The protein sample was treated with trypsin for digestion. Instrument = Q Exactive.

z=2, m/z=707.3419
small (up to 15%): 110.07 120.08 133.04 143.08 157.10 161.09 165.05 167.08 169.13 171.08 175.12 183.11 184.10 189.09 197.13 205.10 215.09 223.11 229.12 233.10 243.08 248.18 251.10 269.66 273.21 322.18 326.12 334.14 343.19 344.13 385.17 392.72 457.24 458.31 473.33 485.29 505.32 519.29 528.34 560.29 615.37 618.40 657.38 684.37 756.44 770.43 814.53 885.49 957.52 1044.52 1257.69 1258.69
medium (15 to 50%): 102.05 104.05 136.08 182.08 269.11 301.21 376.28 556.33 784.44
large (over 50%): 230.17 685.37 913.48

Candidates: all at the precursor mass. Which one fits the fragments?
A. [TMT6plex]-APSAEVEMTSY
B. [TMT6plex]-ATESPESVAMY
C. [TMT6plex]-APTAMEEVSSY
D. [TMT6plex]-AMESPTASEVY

Final answer: A, [TMT6plex]-APSAEVEMTSY. b and y ions that find a matching peak: 9 for A, 2 for B, 3 for C and 2 for D.

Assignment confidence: almost certain, 99%
What each peak is: E immonium = 102.05; M immonium = 104.05; Y immonium = 136.08; internal-TS-CO = 161.09; internal-TS-H2O = 171.08; y1 = 182.08; internal-TS = 189.09; internal-MT-CO = 205.10; internal-MT-H2O = 215.09; internal-EV = 229.12; intact tag = 230.17; internal-MT = 233.10; y2-H2O = 251.10; y2 = 269.11; a1 = 273.21; b1 = 301.21; internal-PSAE = 385.17; b3 = 485.29; a4 = 528.34; b4 = 556.33; a5 = 657.38; b5 = 685.37; a6 = 756.44; b6 = 784.44; a7 = 885.49; b7 = 913.48; b8 = 1044.52